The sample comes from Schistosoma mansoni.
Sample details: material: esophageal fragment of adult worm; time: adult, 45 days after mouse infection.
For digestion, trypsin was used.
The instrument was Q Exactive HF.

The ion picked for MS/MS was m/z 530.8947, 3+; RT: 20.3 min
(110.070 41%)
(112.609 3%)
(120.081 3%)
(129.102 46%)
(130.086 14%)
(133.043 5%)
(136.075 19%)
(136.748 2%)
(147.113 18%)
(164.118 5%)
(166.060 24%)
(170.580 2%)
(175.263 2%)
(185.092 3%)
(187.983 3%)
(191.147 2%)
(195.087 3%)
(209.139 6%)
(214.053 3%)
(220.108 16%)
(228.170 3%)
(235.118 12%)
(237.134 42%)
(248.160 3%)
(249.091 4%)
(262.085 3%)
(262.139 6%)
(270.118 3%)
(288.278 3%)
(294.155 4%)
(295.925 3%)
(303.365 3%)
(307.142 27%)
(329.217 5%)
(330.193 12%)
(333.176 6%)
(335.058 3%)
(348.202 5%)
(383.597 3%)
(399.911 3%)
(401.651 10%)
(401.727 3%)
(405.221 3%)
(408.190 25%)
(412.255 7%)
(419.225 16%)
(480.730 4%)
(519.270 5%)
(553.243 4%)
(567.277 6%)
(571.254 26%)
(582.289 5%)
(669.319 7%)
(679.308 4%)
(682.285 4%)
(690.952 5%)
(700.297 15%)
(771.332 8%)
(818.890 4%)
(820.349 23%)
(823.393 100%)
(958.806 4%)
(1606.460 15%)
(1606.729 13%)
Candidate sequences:
1. KVTM[Oxidation]NDDAEYTC[Carbamidomethyl]K: 99%
Modifications: oxidation on M4 and carbamidomethylation on C12 | Formula: C64H103N17O26S2 | Precursor mass error: -5.0 ppm | Share of listed intensity explained: 36% | Measured neutral mass: 1589.662 Da | Residues the ladder does not order: K1-V2, M4-D7
What each peak is:
mz,ion
147.113,y1
307.142,y2
408.190,y3
571.254,y4
700.297,y5
771.332,y6
228.170,b2
329.217,b3
820.349,b7
129.102,y1-H2O
130.086,y1-NH3
553.243,y4-H2O
682.285,y5-H2O
412.255,b4-CH4SO
133.043,immonium C(cam)
136.075,immonium Y
Likely also present: HPIGNC[Carbamidomethyl]QNSYGNTK [z=3] - b2 235.118, y2 248.160, b3 348.202, b4 405.221, y4 419.225, b5 519.270, y5 582.289, y6 669.319